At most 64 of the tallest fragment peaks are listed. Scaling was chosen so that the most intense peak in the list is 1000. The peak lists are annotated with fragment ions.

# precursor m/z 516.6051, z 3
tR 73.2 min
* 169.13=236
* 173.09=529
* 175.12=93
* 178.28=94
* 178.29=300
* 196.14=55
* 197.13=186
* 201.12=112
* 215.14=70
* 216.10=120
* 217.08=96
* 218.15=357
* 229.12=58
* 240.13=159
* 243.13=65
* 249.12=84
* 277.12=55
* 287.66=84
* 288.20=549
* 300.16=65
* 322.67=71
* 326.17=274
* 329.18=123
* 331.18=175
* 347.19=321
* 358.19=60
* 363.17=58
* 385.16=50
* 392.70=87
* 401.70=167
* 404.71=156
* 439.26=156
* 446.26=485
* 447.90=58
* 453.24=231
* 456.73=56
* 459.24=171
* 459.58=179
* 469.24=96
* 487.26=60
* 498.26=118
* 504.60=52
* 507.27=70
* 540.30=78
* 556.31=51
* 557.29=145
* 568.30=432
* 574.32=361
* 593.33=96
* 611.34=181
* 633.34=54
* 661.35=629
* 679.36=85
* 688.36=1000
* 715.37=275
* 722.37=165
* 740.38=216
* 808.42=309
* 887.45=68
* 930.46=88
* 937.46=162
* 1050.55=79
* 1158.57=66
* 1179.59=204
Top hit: no reliable match

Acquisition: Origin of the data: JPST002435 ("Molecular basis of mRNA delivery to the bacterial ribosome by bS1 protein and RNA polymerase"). Sample species: Escherichia coli. Experimental condition: fraction: peptide SEC fraction 9. Proteins were cut into peptides with trypsin. The measurements used Orbitrap Fusion Lumos as the mass spectrometer and HCD for fragmentation.